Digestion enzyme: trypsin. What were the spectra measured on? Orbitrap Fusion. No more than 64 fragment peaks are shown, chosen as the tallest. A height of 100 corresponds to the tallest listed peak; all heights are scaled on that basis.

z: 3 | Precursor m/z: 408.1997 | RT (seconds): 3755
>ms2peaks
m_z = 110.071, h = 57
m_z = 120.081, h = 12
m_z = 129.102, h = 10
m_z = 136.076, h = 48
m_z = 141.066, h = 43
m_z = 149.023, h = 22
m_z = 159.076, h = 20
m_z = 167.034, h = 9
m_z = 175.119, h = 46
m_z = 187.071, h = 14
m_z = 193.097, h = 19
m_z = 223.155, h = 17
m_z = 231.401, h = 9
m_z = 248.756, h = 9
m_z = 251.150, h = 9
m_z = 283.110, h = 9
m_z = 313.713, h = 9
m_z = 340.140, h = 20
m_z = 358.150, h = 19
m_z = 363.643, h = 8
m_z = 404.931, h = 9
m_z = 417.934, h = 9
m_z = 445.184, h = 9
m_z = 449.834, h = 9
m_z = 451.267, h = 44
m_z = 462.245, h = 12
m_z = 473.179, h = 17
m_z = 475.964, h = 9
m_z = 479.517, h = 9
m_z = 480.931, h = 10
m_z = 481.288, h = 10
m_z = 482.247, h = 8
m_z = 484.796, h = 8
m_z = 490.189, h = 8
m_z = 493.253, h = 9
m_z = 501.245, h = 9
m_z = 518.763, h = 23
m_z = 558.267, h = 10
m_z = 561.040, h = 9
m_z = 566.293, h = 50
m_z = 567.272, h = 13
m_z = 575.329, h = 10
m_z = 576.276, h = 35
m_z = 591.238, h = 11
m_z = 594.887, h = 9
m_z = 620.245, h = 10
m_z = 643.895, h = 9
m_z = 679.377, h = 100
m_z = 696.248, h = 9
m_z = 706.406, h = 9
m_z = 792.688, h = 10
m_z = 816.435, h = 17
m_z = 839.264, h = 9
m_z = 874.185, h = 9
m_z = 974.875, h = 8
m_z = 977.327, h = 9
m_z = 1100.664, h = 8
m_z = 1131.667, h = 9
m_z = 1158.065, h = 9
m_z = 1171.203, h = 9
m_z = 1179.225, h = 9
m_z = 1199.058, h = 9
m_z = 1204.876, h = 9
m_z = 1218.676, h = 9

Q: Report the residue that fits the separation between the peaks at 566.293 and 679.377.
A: gap=113.084; residue=leucine or isoleucine (L/I); residue mass=113.084

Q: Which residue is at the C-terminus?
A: R, arginine.

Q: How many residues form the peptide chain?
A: Number of residues: 10.

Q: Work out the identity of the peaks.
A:
175.119: y1 +R
451.267: y3 +YL
566.293: y4 +D
679.377: y5 +I
816.435: y6 +H
518.763: y8^2 +GY
576.276: y9^2 +D
187.071: b2 +AD
567.272: y9-H2O^2
159.076: a2
223.155: HI-CO internal
251.150: HI internal
358.150: GYH internal
473.179: DGYH internal
110.071: Imm-H
136.076: Imm-Y

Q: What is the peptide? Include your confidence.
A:
1. ADGYHIDYLR, secure, 99%